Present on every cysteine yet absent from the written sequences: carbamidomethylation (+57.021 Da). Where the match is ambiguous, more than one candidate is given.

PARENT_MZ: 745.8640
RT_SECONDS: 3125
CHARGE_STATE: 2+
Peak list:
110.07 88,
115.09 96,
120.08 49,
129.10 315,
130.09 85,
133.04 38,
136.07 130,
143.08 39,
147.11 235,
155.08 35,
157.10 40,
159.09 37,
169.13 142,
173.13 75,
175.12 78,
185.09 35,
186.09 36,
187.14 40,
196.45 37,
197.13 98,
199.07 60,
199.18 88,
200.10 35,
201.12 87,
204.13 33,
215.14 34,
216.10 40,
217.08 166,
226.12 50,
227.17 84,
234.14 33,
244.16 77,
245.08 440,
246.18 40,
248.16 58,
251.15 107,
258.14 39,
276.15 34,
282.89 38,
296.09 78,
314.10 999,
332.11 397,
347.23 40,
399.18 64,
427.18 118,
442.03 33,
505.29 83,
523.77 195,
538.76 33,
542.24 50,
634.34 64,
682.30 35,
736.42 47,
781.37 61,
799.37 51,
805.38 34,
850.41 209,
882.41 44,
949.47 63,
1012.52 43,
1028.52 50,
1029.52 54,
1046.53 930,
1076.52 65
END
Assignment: DESIPVSEEGTVTK (near certain)
PTMs: none | Theoretical neutral mass: 1489.7148 Da | Mass error: -0.9 ppm | Share of listed intensity explained: 70% | Protein match: Trichohyalin-like (LOC115580185, A0A671TIU8) | Residues: 1772-1785 | Measured neutral mass: 1489.713 Da
Fragment matches: 129.10 = y1-H2O; 130.09 = y1-NH3; 147.11 = y1; 169.13 = int PV-CO; 173.13 = int SI-CO; 197.13 = int PV; 201.12 = int SI; 217.08 = a2; 245.08 = b2; 248.16 = y2; 258.14 = int GTV; 314.10 = b3-H2O; 332.11 = b3; 347.23 = y3; 427.18 = b4-H2O; 505.29 = y5; 523.77 = y10^2; 542.24 = b5; 634.34 = y6; 850.41 = y8; 949.47 = y9; 1028.52 = y10-H2O; 1029.52 = y10-H2O isotope; 1046.53 = y10

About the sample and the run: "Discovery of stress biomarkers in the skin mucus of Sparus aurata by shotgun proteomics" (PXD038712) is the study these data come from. The material is from Sparus aurata. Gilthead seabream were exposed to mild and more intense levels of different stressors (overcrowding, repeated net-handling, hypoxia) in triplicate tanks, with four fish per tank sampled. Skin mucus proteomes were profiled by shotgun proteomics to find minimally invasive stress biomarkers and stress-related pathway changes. Sample conditions: material: skin mucus; treatment: hypoxia. The digesting enzyme was trypsin. The data come from Q Exactive.